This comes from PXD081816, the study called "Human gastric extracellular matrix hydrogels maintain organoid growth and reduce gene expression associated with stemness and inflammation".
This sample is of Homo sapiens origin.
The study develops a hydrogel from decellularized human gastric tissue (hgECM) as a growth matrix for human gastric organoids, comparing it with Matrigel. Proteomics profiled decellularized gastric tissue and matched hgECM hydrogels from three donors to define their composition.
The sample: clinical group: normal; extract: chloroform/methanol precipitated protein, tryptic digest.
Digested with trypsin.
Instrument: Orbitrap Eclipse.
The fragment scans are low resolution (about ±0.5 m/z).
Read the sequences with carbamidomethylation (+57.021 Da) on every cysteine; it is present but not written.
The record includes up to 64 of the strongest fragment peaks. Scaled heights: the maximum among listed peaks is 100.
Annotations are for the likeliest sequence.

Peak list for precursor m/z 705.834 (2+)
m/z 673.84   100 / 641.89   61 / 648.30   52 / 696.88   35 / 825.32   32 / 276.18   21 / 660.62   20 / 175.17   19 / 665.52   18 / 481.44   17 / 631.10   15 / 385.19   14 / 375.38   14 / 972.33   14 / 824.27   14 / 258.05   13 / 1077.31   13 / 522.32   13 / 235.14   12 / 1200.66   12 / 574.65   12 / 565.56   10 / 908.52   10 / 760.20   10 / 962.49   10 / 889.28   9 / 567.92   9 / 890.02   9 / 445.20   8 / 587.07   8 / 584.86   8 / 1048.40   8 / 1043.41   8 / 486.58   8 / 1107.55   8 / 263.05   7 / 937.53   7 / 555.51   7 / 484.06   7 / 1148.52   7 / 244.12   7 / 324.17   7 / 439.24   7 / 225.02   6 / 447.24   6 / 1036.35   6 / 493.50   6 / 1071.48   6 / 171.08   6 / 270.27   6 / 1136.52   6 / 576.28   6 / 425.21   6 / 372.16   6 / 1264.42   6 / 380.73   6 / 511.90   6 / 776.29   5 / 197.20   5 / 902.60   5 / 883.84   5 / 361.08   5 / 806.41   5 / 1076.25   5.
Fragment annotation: 276.18: y2 +EK; 375.38: y3 +V; 522.32: y4 +M[+15.9949]; 270.27: b2 +RL; 385.19: b3 +D; 631.10: b5 +VM[+15.9949]; 760.20: b6 +E; 889.28: b7 +E; 445.20: b7 2+; 1036.35: b8 +M[+15.9949]; 1264.42: b10 +VE; 258.05: y2-H2O; 1107.55: a9; 696.88: parent-H2O 2+
Assignment: RLDVM[+15.9949]EEM[+15.9949]VEK
Confidence: firm
Modified residues: oxidation on M5 and oxidation on M8
Calculated monoisotopic mass: 1409.6531 Da
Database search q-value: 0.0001
Source protein: Placenta-specific protein 9 (PLAC9, Q5JTB6)
Protein's organism: Homo sapiens
Measured neutral mass: 1409.653 Da
Residues the ladder does not order: R1-L2, V4-M5